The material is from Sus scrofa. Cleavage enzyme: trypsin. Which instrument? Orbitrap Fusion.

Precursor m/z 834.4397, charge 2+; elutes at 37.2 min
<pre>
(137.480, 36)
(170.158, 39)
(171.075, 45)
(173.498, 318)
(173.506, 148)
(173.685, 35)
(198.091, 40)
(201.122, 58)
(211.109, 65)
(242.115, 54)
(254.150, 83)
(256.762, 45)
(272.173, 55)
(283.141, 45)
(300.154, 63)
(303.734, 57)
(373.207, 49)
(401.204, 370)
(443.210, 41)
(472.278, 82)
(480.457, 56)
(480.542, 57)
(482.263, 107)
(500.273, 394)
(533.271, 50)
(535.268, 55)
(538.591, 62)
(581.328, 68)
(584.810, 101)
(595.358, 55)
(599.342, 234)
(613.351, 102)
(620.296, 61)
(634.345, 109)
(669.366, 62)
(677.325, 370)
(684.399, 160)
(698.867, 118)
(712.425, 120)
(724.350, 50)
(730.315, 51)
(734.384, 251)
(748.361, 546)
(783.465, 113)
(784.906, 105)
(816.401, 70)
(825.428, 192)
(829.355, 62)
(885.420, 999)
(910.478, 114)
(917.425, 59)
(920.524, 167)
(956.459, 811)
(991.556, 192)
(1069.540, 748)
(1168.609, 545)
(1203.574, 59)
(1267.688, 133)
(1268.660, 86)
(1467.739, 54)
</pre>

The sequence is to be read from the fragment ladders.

The precursor at m/z 834.4397, charge 2+, has a neutral mass of 1666.865 Da.

y series | from C-terminus | start H2O + H+ (19.018):
y2 272.173: +253.155 = maybe P + R; order not shown
y 533.271: +261.098 = maybe F + N, or M(+15.99) + N; order not shown
y 620.296: +87.025 = S
y 677.325: +57.029 = G
y 748.361: +71.036 = A
y 885.420: +137.059 = H
y 956.459: +71.039 = A
y 1069.540: +113.081 = L/I
y 1168.609: +99.069 = V
y 1267.688: +99.079 = V
Subtracting the last y ion from MH+: 400.18 = a gap of unknown composition

b ladder from the N-terminus, baseline proton = 1.007:
b2 201.122: +200.115 = maybe L/I + S, or T + V; order not shown
b4 401.204: +200.082 = maybe A + E; order not shown
b5 500.273: +99.069 = V
b6 599.342: +99.069 = V
b7 712.425: +113.083 = L/I
b8 783.465: +71.040 = A
b9 920.524: +137.059 = H
b10 991.556: +71.032 = A

Putting the steps together: <200.115><200.082>VVLAHAGS<261.098><253.155>. This is not a full sequence. I and L are not distinguished.

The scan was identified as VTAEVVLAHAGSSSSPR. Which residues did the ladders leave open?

200.115 = VT (calculated 200.116)
200.082 = AE (calculated 200.080)
261.098 = SSS (calculated 261.096)
253.155 = PR (calculated 253.154)
Total: 1666.864 Da calculated, 1666.865 Da from the precursor.

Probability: 99%
What each peak is:
- y2, 272.173
- y5, 533.271
- y6, 620.296
- y7, 677.325
- y8, 748.361
- y9, 885.420
- y9^2, 443.210
- y10, 956.459
- y11, 1069.540
- y11^2, 535.268
- y12, 1168.609
- y12^2, 584.810
- y13, 1267.688
- y13^2, 634.345
- y15^2, 734.384
- y16^2, 784.906
- b2, 201.122
- b4, 401.204
- b5, 500.273
- b6, 599.342
- b7, 712.425
- b8, 783.465
- b9, 920.524
- b10, 991.556
- b15^2, 698.867
- b3-18, 254.150
- b5-18, 482.263
- b6-18, 581.328
- a4, 373.207
- a5, 472.278
- p-18^2, 825.428
- internal AEV, 300.154